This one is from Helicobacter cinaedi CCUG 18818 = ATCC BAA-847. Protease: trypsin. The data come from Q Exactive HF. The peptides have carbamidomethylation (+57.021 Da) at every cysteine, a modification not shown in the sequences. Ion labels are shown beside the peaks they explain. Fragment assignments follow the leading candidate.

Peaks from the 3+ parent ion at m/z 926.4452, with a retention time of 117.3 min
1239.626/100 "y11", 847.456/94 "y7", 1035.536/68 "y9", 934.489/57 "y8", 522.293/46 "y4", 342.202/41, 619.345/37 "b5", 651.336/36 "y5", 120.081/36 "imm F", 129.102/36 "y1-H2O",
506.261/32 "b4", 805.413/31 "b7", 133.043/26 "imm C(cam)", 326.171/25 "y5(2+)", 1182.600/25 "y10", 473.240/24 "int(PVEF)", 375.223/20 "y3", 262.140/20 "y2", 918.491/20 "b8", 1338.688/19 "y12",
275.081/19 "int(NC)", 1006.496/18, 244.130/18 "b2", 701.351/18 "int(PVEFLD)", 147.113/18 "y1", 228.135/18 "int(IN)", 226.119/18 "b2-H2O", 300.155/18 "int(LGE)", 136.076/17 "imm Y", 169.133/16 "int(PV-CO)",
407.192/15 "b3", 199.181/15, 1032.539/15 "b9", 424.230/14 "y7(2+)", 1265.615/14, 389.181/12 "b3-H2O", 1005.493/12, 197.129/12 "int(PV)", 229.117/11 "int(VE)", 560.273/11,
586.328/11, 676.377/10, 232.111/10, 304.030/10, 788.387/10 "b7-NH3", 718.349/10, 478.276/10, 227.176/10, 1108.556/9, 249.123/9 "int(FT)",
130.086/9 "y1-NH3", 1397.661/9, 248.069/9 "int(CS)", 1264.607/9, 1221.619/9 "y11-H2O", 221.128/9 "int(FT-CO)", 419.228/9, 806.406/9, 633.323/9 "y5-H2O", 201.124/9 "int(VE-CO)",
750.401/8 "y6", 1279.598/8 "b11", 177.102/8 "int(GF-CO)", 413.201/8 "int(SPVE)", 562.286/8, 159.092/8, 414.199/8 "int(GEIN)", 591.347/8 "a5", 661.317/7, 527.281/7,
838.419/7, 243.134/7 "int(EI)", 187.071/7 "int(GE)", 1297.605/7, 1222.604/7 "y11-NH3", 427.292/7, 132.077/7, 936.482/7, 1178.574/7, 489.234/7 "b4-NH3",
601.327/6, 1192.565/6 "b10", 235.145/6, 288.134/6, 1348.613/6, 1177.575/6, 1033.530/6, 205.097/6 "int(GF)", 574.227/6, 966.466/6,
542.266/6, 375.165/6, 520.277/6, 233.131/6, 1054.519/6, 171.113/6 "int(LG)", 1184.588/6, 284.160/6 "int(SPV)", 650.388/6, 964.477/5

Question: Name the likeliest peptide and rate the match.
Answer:
1) DKYVLGEINCSCVGFTSPVEFLDK, 99%
Another precursor seems to contribute: IIDIMSATPDTVDSLMK, charge 2, m/z 925.47; its peaks: b2 (227.176), b3 (342.202), b5 (586.328), y9 (1005.493), y11 (1177.575), y12 (1264.607)